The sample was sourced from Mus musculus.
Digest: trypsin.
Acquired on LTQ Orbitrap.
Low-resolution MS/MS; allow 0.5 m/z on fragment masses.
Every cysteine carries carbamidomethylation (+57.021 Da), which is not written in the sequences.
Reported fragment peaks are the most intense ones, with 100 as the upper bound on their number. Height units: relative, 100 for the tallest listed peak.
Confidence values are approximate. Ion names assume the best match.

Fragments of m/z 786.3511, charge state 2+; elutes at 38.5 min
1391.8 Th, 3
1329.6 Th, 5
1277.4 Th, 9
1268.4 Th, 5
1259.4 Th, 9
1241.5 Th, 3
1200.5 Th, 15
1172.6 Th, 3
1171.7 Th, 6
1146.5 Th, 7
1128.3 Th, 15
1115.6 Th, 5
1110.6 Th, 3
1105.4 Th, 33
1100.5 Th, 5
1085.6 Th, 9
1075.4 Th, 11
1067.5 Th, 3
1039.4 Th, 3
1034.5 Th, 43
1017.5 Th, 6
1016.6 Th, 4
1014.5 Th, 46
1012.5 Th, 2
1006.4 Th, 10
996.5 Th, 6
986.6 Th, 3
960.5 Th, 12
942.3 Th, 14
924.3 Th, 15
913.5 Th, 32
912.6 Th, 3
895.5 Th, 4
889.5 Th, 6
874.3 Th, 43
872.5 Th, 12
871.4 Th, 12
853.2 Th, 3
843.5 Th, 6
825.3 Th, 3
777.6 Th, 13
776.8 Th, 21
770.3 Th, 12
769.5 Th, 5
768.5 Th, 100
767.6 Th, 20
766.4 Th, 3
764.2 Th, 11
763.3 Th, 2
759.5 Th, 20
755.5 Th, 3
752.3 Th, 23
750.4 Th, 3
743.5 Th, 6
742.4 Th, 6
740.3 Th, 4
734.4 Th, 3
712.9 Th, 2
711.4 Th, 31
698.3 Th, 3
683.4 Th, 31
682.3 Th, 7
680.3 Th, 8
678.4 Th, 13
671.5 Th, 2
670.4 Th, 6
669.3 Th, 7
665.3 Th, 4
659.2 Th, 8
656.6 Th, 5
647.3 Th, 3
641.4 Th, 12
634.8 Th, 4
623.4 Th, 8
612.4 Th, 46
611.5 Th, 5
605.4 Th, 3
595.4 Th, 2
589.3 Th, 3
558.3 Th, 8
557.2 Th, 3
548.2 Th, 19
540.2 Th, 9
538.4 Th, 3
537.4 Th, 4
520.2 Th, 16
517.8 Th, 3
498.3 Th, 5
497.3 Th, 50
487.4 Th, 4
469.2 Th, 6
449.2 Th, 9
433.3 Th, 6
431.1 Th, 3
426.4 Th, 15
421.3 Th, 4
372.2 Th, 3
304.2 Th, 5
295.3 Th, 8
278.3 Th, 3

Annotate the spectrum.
[(497.3, "y4"), (1014.5, "y9"), (612.4, "y5"), (913.5, "y8"), (683.4, "y6"), (426.4, "y3"), (1200.5, "y11"), (641.4, "b6-H2O"), (871.4, "b8-H2O"), (960.5, "b9"), (1075.4, "b10"), (1277.4, "b12"), (1085.6, "y10"), (540.2, "b5-H2O"), (295.3, "y2"), (558.3, "b5"), (1146.5, "b11"), (469.2, "b4-H2O"), (996.5, "y9-H2O"), (889.5, "b8"), (498.3, "y4 isotope"), (1329.6, "y12"), (895.5, "y8-H2O"), (487.4, "b4"), (766.4, "y7-H2O"), (278.3, "y2-NH3"), (372.2, "b3"), (1067.5, "y10-H2O")]

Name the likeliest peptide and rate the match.
ELEDATETADAMNR[+6.0201]
Estimated confidence: secure
Other candidates: none in contention

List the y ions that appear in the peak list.
y2, y3, y4, y5, y6, y8, y9, y10, y11 and y12.

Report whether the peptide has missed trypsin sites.
It has none.